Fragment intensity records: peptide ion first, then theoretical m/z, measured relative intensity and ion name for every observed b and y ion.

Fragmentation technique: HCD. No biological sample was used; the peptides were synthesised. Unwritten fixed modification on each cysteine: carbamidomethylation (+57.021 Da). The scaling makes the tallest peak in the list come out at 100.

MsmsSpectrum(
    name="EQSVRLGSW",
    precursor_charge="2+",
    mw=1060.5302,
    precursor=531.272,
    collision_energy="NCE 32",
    mz_values=[205.097, 258.108, 292.129, 618.336, 713.394, 717.404, 770.416, 804.436, 932.495],
    intensity_values=[67, 8, 18, 37, 4, 18, 5, 100, 7],
    annotation=["y1", "b2", "y2", "y5", "b6", "y6", "b7", "y7", "y8"]
)

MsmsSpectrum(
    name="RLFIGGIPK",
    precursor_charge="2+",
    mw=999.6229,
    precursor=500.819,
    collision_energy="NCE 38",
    mz_values=[147.113, 244.166, 270.192, 294.187, 417.261, 471.293, 530.345, 587.366, 644.388, 757.472],
    intensity_values=[33, 100, 1, 3, 5, 1, 3, 4, 80, 33],
    annotation=["y1", "y2", "b2", "b5^2+", "b3", "y5", "b4", "b5", "b6", "b7"]
)

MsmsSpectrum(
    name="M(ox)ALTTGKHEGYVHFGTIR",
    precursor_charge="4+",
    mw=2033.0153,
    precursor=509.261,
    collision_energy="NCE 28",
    mz_values=[175.119, 219.080, 297.174, 332.164, 365.703, 389.251, 415.238, 433.212, 439.223, 446.272, 481.235, 481.921, 500.928, 525.280, 534.611, 568.294, 589.801, 591.281, 593.341, 603.285, 605.988, 629.667, 652.819, 658.331, 719.376, 721.348, 730.399, 750.889, 801.413, 829.468, 851.937],
    intensity_values=[8, 28, 5, 20, 21, 2, 6, 4, 39, 37, 8, 3, 6, 15, 32, 100, 20, 2, 57, 7, 94, 51, 7, 33, 3, 8, 13, 9, 8, 2, 8],
    annotation=["y1", "b2", "y5^2+", "b3", "y6^2+", "y3", "y7^2+", "b4", "y11^3+", "y4", "b13^3+", "y12^3+", "y13^3+", "y9^2+", "y14^3+", "y15^3+", "y10^2+", "b6", "y5", "b11^2+", "y16^3+", "y17^3+", "b12^2+", "y11^2+", "b7", "b13^2+", "y6", "y13^2+", "y14^2+", "y7", "y15^2+"]
)

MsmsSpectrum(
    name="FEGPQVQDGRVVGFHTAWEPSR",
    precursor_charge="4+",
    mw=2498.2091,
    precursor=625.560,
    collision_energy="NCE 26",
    mz_values=[277.118, 334.140, 359.204, 488.246, 492.238, 533.611, 609.304, 614.640, 647.662, 674.326, 685.347, 690.349, 722.699, 741.707, 745.363, 784.721, 799.913, 846.410, 857.426, 921.456, 970.990],
    intensity_values=[23, 4, 5, 2, 2, 7, 1, 9, 6, 9, 3, 6, 14, 100, 7, 14, 1, 7, 3, 6, 3],
    annotation=["b2", "b3", "y3", "y4", "y8^2+", "y14^3+", "b17^3+", "y16^3+", "y17^3+", "y5", "b13^2+", "y18^3+", "y19^3+", "y20^3+", "y6", "y21^3+", "y14^2+", "y7", "y15^2+", "y16^2+", "y17^2+"]
)

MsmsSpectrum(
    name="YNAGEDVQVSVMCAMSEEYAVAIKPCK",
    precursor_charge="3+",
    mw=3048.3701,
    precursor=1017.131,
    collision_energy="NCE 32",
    mz_values=[147.113, 278.114, 307.143, 349.151, 404.196, 406.172, 408.244, 443.763, 525.294, 532.291, 535.215, 645.375, 650.242, 716.412, 749.310, 798.892, 815.481, 877.369, 878.907, 886.518, 944.427, 976.437, 993.961, 1037.477, 1049.581, 1063.469, 1087.012, 1151.041, 1162.537, 1178.624, 1200.575, 1258.089, 1293.578, 1307.666, 1386.639, 1394.698, 1525.739, 1596.776, 1756.807],
    intensity_values=[3, 69, 12, 19, 100, 5, 2, 2, 1, 56, 6, 17, 9, 44, 9, 2, 18, 8, 6, 18, 8, 7, 1, 7, 14, 2, 4, 3, 3, 13, 2, 2, 2, 6, 1, 17, 11, 8, 7],
    annotation=["y1", "b2", "y2", "b3", "y3", "b4", "y7^2+", "y8^2+", "y9^2+", "y4", "b5", "y5", "b6", "y6", "b7", "y14^2+", "y7", "b8", "y15^2+", "y8", "y16^2+", "b9", "y17^2+", "y18^2+", "y9", "b10", "y19^2+", "y20^2+", "b11", "y10", "y21^2+", "y22^2+", "b12", "y11", "y25^2+", "y12", "y13", "y14", "y15"]
)

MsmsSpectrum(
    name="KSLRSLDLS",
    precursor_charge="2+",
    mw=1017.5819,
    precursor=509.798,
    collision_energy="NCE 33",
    mz_values=[106.050, 216.134, 219.134, 329.218, 334.161, 343.221, 400.735, 457.277, 485.319, 572.352, 685.436, 690.378, 800.462, 803.462, 890.494, 913.547],
    intensity_values=[21, 3, 18, 6, 1, 7, 100, 52, 3, 2, 7, 5, 48, 10, 45, 9],
    annotation=["y1", "b2", "y2", "b3", "y3", "b6^2+", "b7^2+", "b8^2+", "b4", "b5", "b6", "y6", "b7", "y7", "y8", "b8"]
)

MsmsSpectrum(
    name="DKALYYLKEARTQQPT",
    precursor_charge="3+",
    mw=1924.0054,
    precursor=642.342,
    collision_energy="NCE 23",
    mz_values=[217.118, 244.129, 749.388, 805.930, 841.449, 854.954],
    intensity_values=[78, 11, 11, 22, 67, 100],
    annotation=["y2", "b2", "y12^2+", "y13^2+", "y14^2+", "b14^2+"]
)

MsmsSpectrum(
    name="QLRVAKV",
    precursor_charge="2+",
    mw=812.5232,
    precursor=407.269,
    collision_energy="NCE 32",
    mz_values=[118.086, 242.150, 246.181, 284.682, 317.218, 343.240, 348.729, 416.287, 497.319, 568.357, 572.388, 685.472, 696.452],
    intensity_values=[50, 4, 31, 7, 8, 3, 46, 3, 26, 100, 21, 21, 93],
    annotation=["y1", "b2", "y2", "b5^2+", "y3", "y6^2+", "b6^2+", "y4", "b4", "b5", "y5", "y6", "b6"]
)